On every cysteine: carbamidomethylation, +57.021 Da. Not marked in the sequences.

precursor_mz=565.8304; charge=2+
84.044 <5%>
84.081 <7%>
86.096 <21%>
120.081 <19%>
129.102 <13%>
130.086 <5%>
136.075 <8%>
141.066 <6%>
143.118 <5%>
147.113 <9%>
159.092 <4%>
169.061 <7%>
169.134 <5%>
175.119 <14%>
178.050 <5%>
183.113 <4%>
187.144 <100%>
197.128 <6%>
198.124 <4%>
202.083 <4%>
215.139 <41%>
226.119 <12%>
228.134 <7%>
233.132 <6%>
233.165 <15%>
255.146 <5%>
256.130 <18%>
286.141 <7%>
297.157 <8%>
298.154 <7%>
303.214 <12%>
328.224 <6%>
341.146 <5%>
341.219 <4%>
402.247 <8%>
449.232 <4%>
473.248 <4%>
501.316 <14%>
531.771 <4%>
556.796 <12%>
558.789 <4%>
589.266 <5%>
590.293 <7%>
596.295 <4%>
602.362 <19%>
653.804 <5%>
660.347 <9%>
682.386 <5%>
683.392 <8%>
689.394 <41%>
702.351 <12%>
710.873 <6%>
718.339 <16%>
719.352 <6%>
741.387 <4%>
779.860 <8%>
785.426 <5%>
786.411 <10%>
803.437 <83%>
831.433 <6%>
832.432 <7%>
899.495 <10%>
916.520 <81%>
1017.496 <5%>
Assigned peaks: 175.119 (y1), 402.247 (y3), 501.316 (y4), 602.362 (y5), 689.394 (y6), 803.437 (y7), 916.520 (y8), 215.139 (b2), 328.224 (b3), 785.426 (y7-H2O), 786.411 (y7-NH3), 899.495 (y8-NH3), 197.128 (b2-H2O), 187.144 (a2), 202.083 (internal-NS), 228.134 (internal-LN), 341.219 (internal-LLN), 84.044 (immonium Q-NH3), 86.096 (immonium L/I)
Candidates, best first: {"TLLNSTVQVR": 0.99}
Formula: C48H87N15O16
Calculated mass: 1129.6455 Da
Precursor error: +0.6 ppm
Backbone bonds with an ion: 7 of 9
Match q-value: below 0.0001
Taxon: Pisum sativum
Neutral mass: 1129.646 Da
Order not shown by the fragments: T1-L2, Q8-V9

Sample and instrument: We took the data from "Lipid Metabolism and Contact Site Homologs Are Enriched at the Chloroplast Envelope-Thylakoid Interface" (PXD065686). Sample origin: Lathyrus oleraceus. The sample: material: chloroplast membrane fraction; extract: sucrose gradient membrane fraction, in-gel tryptic digest. Proteins were digested with trypsin. Spectra were acquired on Orbitrap Eclipse.